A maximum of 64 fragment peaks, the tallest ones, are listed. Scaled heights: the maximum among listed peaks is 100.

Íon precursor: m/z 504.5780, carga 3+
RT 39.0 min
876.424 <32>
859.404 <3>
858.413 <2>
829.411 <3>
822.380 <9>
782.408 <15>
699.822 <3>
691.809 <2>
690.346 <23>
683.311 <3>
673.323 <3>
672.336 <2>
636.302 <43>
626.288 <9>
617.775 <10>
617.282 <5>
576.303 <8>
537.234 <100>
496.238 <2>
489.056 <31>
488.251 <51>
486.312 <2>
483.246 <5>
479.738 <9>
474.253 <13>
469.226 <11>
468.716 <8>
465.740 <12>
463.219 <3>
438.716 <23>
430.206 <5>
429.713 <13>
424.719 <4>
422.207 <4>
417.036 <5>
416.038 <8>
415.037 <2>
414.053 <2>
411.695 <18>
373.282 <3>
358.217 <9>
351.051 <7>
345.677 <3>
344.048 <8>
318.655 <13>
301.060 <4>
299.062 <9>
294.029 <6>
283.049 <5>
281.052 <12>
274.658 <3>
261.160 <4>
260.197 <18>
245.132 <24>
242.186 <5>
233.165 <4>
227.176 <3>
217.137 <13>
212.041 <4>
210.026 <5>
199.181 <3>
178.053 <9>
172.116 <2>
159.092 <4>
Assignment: IFDSLNWVDQM(ox)K (0.99)
Formula: C68H102N16O21S
Calculated monoisotopic mass: 1510.7126 Da
Mass error: -0.3 ppm
Matched intensity: 46%
Bonds covered: 8 of 11
Species: Staphylococcus aureus
Measured neutral mass: 1510.712 Da
Order not fixed by the main ion series: D3-S4, Q10-K12
Fragment ions: y(4) 537.23; y(5) 636.30; b(7) 876.42; b(6) 690.35; y(6)++ 411.70; y(5)++ 318.66; y(10)-NH3++ 617.78; y(10)++ 626.29; y(6) 822.38; y(7)++ 468.72; b(5) 576.30; y(10)-H2O++ 617.28; precursor-CH4SO+++ 483.25; b(2) 261.16; y(3) 422.21; a(2) 233.17; imm(W) 159.09; b(7)-NH3 859.40; y(11)++ 699.82; b(6)-NH3 673.32; b(4) 463.22; b(6)-H2O 672.34; b(7)-H2O 858.41

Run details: Biological source: Staphylococcus aureus. Activity-based protein profiling was used to find active retaining glycosidases in methicillin-resistant Staphylococcus aureus as possible drug targets. Live USA300 JE2 cells were labelled with a cocktail of three biotinylated glycosidase probes or with DMSO vehicle, in three biological replicates, and the probe-bound proteins were enriched on streptavidin and identified by LC-MS/MS. Candidate enzymes were then tested by CRISPRi silencing for growth, biofilm formation and virulence. Sample conditions: strain: USA300 JE2; material: cells; medium: tryptic soy agar with 100 mM MgCl2; time: 24 h growth; extract: streptavidin enrichment of probe-labelled proteins. Proteolytic enzyme: trypsin. Instrument used: LTQ Orbitrap. Fragmentation used: CID.